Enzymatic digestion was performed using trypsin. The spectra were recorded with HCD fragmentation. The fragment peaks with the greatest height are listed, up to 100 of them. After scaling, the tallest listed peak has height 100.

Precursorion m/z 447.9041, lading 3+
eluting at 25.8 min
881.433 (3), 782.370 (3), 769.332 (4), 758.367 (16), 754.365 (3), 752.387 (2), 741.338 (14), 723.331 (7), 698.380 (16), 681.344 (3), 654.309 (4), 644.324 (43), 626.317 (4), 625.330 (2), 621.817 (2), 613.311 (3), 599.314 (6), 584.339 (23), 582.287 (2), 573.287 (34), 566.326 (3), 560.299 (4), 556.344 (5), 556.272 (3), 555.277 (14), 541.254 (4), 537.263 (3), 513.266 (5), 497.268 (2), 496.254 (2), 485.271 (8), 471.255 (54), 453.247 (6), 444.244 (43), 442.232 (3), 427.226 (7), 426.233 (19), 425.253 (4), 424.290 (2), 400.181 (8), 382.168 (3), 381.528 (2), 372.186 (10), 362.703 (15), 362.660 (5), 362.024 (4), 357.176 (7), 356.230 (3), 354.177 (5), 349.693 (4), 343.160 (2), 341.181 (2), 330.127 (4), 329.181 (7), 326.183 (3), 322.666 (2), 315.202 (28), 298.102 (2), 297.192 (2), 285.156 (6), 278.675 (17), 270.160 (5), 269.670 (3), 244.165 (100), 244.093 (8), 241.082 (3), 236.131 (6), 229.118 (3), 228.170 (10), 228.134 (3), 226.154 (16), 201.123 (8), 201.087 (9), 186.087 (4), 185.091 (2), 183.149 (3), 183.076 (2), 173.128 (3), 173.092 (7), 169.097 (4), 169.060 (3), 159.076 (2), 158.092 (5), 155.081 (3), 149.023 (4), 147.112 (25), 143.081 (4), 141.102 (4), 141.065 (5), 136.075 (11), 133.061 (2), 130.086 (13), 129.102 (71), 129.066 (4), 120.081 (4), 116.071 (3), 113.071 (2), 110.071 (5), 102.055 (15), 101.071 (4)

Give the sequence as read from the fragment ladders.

The uncharged mass of the precursor at m/z 447.9041 (3+) is 1340.690 Da.

y-ion series, C-terminus onward, starting at 19.018 (water plus a proton):
y1 147.112: +128.094 = K
y2 244.165: +97.053 = P
y3 315.202: +71.037 = A
y4 444.244: +129.042 = E
y5 573.287: +129.043 = E
y6 644.324: +71.037 = A
y7 758.367: +114.043 = N
From the last y ion to the intact peptide (MH+): 583.33 = a gap, left open

b-ion ladder, read starting at the N-terminus, from a single proton (1.007):
b2 228.170: +227.163 = a gap consistent with K + V
b 356.230: +128.060 = a gap consistent with Q, or A + G
b 471.255: +115.025 = D
b 584.339: +113.084 = L/I
b 698.380: +114.041 = N

Partial sequence: [gap 227.163][gap 128.060]DLNAEEAPK. L is written for L/I.

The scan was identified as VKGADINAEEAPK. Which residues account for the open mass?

227.163: VK, 227.163 by calculation
128.060: GA, 128.059 by calculation
Peptide mass: 1340.694 Da (calculated).

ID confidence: 99%
Matched peaks: 101.071 is GA-CO internal | 102.055 is imm E | 129.066 is GA internal | 129.102 is y_1-H2O | 130.086 is y_1-NH3 | 141.102 is AP-CO internal | 147.112 is y_1 | 158.092 is NA-CO internal | 169.097 is AP internal | 173.092 is AE-CO internal | 183.076 is AE-H2O internal | 186.087 is NA internal | 201.087 is AE internal | 201.123 is DI-CO internal | 226.154 is y_2-H2O | 228.134 is IN internal | 228.170 is b_2 | 229.118 is DI internal | 236.131 is b_5^2 | 244.093 is GAD internal | 244.165 is y_2 | 297.192 is y_3-H2O | 315.202 is y_3 | 322.666 is y_6^2 | 330.127 is AEE internal | 341.181 is b_7-NH3^2 | 343.160 is DIN internal | 349.693 is b_7^2 | 356.230 is b_4 | 357.176 is GADI internal | 372.186 is y_11^3 | 426.233 is y_4-H2O | 442.232 is precursor-NH3^3 | 444.244 is y_4 | 453.247 is b_5-H2O | 471.255 is b_5 | 555.277 is y_5-H2O | 556.344 is a_6 | 566.326 is b_6-H2O | 573.287 is y_5 | 584.339 is b_6 | 613.311 is y_12-NH3^2 | 621.817 is y_12^2 | 626.317 is y_6-H2O | 644.324 is y_6 | 698.380 is b_7 | 741.338 is y_7-NH3 | 752.387 is b_8-NH3 | 758.367 is y_7 | 881.433 is b_9-NH3